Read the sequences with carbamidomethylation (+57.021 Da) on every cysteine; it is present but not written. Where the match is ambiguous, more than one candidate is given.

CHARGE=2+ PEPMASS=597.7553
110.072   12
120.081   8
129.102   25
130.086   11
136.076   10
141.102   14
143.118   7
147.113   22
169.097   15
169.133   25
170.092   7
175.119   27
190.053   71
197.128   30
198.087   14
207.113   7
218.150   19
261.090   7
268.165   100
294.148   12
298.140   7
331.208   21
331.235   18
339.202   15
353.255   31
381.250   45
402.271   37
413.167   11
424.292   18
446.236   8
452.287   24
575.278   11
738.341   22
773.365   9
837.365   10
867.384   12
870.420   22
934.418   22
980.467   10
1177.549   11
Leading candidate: [+42.0106]-M[+15.9949]APAEDVEM[+15.9949]K
Confidence in the match: secure
Chemical formula: C48H79N11O20S2
Theoretical neutral mass: 1193.4944 Da
Share of listed intensity explained: 26%
Bonds covered: 5 of 9
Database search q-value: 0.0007
Peak identities:
- 129.102: y1-H2O
- 130.086: y1-NH3
- 147.113: y1
- 190.053: b1
- 261.090: b2
- 294.148: y2
- 773.365: y7-CH4SO
- 837.365: y7
- 870.420: y8-CH4SO
- 934.418: y8

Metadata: Organisms in this study: Spodoptera frugiperda and Trichoplusia ni. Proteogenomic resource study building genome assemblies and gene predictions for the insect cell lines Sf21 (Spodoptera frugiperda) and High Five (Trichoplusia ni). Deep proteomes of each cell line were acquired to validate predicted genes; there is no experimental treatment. Experimental condition: strain: Sf21; material: cells; extract: tryptic peptides, high pH reversed-phase prefractionated; method: MaxQuant Andromeda peak list, HCD FTMS. The digestion used trypsin. Fragments with a clear isotope pattern were recalculated as singly charged ions.